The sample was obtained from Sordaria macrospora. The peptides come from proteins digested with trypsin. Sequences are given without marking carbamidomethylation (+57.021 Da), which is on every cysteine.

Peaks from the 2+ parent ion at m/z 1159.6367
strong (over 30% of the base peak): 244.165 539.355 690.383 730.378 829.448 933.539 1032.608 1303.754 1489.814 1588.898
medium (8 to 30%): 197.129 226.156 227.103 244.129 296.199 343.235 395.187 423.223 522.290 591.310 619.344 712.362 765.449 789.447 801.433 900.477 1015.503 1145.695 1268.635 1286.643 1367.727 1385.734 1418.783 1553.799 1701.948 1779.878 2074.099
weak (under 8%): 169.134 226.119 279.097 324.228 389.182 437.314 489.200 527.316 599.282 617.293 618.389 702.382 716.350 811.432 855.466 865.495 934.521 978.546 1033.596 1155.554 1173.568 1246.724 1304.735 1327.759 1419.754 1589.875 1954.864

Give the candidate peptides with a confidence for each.
[-17.0265]-QVYDKLVADGTIVPAPEPVVPK, probability 0.99

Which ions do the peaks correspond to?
{"169.134": "internal VP-CO", "197.129": "internal VP", "226.156": "y2-H2O", "227.103": "internal PE", "244.129": "internal DK", "244.165": "y2", "279.097": "internal YD", "296.199": "internal PVV", "343.235": "y3", "423.223": "internal PEPV", "489.200": "b4", "522.290": "internal PEPVV", "539.355": "y5", "591.310": "internal PAPEPV", "599.282": "b5-H2O", "617.293": "b5", "619.344": "internal PEPVVP", "702.382": "a6", "712.362": "b6-H2O", "730.378": "b6", "765.449": "y7", "811.432": "b7-H2O", "829.448": "b7", "900.477": "b8", "933.539": "y9", "1015.503": "b9", "1032.608": "y10", "1145.695": "y11", "1155.554": "b11-H2O", "1173.568": "b11", "1246.724": "y12", "1268.635": "b12-H2O", "1286.643": "b12", "1303.754": "y13", "1367.727": "b13-H2O", "1385.734": "b13", "1418.783": "y14", "1489.814": "y15", "1553.799": "b15", "1588.898": "y16", "1701.948": "y17"}

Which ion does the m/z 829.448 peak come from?
The signal at m/z 829.448 corresponds to b7, namely the first 7 residues (QVYDKLV), charge 1+.

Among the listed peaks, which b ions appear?
b4, b5, b6, b7, b8, b9, b11, b12, b13 and b15.

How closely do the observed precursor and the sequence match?
The m/z calculates to 1159.6358, so the error is +0.8 ppm.